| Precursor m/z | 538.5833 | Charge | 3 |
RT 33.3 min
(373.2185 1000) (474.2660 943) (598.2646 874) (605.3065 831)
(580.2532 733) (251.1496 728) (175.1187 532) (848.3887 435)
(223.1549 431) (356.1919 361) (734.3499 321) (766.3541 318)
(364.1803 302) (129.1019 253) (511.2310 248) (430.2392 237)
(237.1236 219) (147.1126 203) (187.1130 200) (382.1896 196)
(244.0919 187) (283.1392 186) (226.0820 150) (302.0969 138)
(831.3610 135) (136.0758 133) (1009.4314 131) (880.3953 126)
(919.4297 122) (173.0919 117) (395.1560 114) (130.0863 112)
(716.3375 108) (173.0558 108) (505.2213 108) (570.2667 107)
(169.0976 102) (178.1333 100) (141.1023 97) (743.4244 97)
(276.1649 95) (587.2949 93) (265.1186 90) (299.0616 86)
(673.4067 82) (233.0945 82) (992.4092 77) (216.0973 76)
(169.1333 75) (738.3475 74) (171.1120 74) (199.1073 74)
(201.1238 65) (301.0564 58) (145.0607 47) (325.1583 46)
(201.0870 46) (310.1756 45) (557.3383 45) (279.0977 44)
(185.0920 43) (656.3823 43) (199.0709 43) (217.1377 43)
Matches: {"HLMESPANEMTPTR": 0.99}
Mods: none | Chemical formula: C66H108N20O23S2 | Theoretical neutral mass: 1612.7338 Da | Error: -3.5 ppm | Intensity explained: 79% | Bonds covered: 12 of 13 | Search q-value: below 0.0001 | Protein match: Cytosol aminopeptidase (Lap3, Q9CPY7) | Protein positions: 201-214 | Species: Mus musculus | Measured neutral mass: 1612.728 Da | Order not shown by the fragments: H1-L2
Ion assignments:
- int(PA-CO), 141.1023
- int(PA), 169.0976
- int(TP-CO), 171.1120
- y1, 175.1187
- int(SP), 185.0920
- y3++, 187.1130
- int(TP), 199.1073
- int(NE-CO), 216.0973
- a2, 223.1549
- int(NE-H2O), 226.0820
- int(MT), 233.0945
- int(NE), 244.0919
- b2, 251.1496
- y2, 276.1649
- int(PAN), 283.1392
- y3-NH3, 356.1919
- b3-H2O, 364.1803
- y3, 373.2185
- b3, 382.1896
- y4, 474.2660
- b9++, 505.2213
- b4, 511.2310
- a5, 570.2667
- b5-H2O, 580.2532
- y5-H2O, 587.2949
- b5, 598.2646
- y5, 605.3065
- y6-H2O, 716.3375
- y6, 734.3499
- b7, 766.3541
- y7-NH3, 831.3610
- y7, 848.3887
- b8, 880.3953
- y8, 919.4297
- b9-NH3, 992.4092
- b9, 1009.4314

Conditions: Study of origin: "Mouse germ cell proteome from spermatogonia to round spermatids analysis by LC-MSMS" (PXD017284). The sample was prepared from Mus musculus. Sample conditions: material: male germ cells; time: round spermatids; fraction: fraction 1. The peptides result from digestion with trypsin. Instrument used: Q Exactive HF. Fragmentation used: HCD.